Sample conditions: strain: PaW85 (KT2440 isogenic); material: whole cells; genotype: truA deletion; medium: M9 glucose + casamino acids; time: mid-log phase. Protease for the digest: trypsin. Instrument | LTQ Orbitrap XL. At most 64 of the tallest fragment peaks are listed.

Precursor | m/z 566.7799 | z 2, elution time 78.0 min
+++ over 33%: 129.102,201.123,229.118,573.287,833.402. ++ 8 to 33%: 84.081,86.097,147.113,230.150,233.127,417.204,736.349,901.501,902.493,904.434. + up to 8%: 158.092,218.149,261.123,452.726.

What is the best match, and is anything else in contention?
DIAPYPEAEK
Assignment confidence: 0.99
Could also be: none in contention

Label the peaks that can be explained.
84.081 [immonium K-17]; 86.097 [immonium L/I]; 129.102 [y1-18]; 147.113 [y1]; 201.123 [a2]; 229.118 [b2]; 233.127 [int(PY-28)]; 261.123 [int(PY)]; 417.204 [y7^2]; 452.726 [y8^2]; 573.287 [y5]; 736.349 [y6]; 833.402 [y7]; 904.434 [y8]